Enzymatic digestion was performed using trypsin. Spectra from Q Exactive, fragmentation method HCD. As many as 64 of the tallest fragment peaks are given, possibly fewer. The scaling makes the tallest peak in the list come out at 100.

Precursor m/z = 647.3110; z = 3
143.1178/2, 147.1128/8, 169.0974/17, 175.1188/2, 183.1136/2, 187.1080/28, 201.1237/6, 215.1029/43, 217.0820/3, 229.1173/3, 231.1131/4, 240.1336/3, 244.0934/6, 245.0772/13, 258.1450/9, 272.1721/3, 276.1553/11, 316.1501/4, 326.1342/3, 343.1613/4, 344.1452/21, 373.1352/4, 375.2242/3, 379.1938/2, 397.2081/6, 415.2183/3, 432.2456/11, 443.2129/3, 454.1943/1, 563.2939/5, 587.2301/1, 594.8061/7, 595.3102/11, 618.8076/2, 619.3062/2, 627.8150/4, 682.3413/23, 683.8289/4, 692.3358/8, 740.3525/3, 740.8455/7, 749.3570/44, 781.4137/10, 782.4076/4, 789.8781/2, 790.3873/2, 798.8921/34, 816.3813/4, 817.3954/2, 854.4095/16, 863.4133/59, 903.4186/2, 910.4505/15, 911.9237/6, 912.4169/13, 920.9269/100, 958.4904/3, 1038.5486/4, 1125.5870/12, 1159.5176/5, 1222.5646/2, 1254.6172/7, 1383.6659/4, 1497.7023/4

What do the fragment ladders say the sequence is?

A precursor at m/z 647.3110 with charge 3+ means a neutral mass of 1938.911 Da.

We read the y series from the C-terminus, starting from water plus a proton (19.018):
y1 147.1128: +128.0950 = K
y2 276.1553: +129.0425 = E
y3 375.2242: +99.0689 = V
y4 432.2456: +57.0214 = G
y5 595.3102: +163.0646 = Y
y6 682.3413: +87.0311 = S
y7 781.4137: +99.0724 = V
y8 910.4505: +129.0368 = E
y9 1038.5486: +128.0981 = K
y10 1125.5870: +87.0384 = S
y11 1254.6172: +129.0302 = E
y12 1383.6659: +129.0487 = E
y13 1497.7023: +114.0364 = N
Beyond the last y ion, up to the whole peptide (MH+): 442.22 = an unresolved gap

b series, reading in from the N-terminus, initial value a proton (1.007):
b2 215.1029: +214.0956 = a gap consistent with D + V
b3 344.1452: +129.0423 = E
b4 443.2129: +99.0677 = V
b(n) 1159.5176: +716.3047 = an unresolved gap

These steps get as far as [214.0956 Da]EVNEESKEVSYGVEK, leaving the gaps open.

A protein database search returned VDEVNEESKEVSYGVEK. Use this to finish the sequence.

Gap 214.0956 -> VD (214.095)
Calculated mass 1938.906 Da; observed 1938.911 Da.

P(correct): 0.99
Assigned peaks:
y16^2	920.9269
y15^2	863.4133
y13^2	749.3570
b2	215.1029
y14^2	798.8921
a2	187.1080
y6	682.3413
b3	344.1452
y15-H2O^2	854.4095
y8	910.4505
int(DE)	245.0772
y16-NH3^2	912.4169
y10	1125.5870
y5	595.3102
y2	276.1553
y4	432.2456
y7	781.4137
y2-H2O	258.1450
y1	147.1128
y12^2	692.3358
y13-NH3^2	740.8455
y11	1254.6172
y16-H2O^2	911.9237
int(EV-CO)	201.1237
int(NE)	244.0934
b10	1159.5176
y10^2	563.2939
y12	1383.6659
y9	1038.5486
y13	1497.7023
a3	316.1501
int(EVN)	343.1613
y11^2	627.8150
int(NEE)	373.1352
y12-NH3^2	683.8289
int(ES)	217.0820
y3	375.2242
y4-NH3	415.2183
y13-H2O^2	740.3525
b4	443.2129
b3-H2O	326.1342
int(EV)	229.1173
y11-NH3^2	619.3062
y11-H2O^2	618.8076